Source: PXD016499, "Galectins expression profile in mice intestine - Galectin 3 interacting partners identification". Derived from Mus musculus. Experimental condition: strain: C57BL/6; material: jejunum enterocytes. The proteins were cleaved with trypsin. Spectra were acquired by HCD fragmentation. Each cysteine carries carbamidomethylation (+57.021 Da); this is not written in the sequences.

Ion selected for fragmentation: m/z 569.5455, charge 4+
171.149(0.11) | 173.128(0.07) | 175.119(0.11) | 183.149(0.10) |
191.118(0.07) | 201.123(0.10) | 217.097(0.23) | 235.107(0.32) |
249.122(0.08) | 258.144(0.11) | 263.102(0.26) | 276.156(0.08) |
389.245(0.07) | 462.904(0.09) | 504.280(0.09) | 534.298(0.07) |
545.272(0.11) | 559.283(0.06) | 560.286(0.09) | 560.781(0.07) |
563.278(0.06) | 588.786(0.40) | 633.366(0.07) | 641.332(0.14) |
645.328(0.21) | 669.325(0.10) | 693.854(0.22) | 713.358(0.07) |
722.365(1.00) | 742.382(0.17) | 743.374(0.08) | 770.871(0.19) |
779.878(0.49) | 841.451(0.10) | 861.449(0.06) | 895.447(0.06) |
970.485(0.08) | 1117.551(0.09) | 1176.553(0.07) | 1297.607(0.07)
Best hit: VVHAKGAGAFGYFEVTHDITR (0.90)
Mods: none
Elemental formula: C104H155N29O29
Calculated monoisotopic mass: 2274.1546 Da
Precursor mass error: -0.7 ppm
Explained intensity: 18%
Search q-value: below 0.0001
Peak identities: y6 742.382, y5 641.332, y1 175.119, a2 171.149, y11²⁺ 669.325, y7 841.451, y4 504.280, y9 1117.551, y8 970.485, y3 389.245, y9²⁺ 559.283